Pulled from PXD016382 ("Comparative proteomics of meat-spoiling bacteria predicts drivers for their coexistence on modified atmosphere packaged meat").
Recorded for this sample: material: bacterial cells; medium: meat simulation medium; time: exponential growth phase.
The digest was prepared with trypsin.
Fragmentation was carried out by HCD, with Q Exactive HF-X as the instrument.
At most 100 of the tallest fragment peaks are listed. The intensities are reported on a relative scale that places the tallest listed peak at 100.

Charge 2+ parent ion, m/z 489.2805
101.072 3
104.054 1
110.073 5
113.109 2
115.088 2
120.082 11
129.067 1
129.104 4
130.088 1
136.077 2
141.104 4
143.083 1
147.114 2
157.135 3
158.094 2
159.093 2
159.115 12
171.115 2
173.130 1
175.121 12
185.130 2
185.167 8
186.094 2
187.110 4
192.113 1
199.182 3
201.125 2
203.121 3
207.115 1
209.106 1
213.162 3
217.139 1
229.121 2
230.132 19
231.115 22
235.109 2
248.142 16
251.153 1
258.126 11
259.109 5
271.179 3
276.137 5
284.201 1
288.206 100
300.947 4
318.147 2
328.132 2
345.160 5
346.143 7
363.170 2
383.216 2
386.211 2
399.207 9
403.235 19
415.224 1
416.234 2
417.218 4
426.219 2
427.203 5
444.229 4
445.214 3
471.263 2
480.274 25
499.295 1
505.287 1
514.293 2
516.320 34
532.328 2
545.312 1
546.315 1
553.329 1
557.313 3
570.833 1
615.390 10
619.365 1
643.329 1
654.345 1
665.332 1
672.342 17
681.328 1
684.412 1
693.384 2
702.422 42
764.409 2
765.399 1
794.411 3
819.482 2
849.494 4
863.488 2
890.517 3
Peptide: QFSVIDLR (near certain, 99%)
Mods: none
Molecular formula: C44H72N12O13
Monoisotopic mass: 976.5342 Da
Share of listed intensity explained: 71%
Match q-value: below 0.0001
Order not shown by the fragments: none
Peaks accounted for:
288.206: y2
702.422: y6
516.320: y4
480.274: prec-H2O++
403.235: y3
672.342: b6-H2O
248.142: a2
159.115: int SV-CO
175.121: y1
258.126: b2-H2O
120.082: imm(F)
615.390: y5
185.167: int VI-CO
346.143: b3-NH3
259.109: b2-NH3
345.160: b3-H2O
276.137: b2
849.494: y7
187.110: int SV
444.229: b4-H2O
101.072: a1
213.162: int VI
445.214: b4-NH3
271.179: y2-NH3
557.313: b5-H2O
201.125: int ID-CO
235.109: int FS
158.094: y1-NH3
386.211: y3-NH3
229.121: int ID
363.170: b3
207.115: int FS-CO
684.412: y6-H2O
415.224: int SVID
499.295: y4-NH3
Probable second peptide in the scan: AALALHATVSPFIR, 3+, precursor 489.63. Ions: b2 143.083, y4 532.328, y5 619.365, y7 819.482, y8 890.517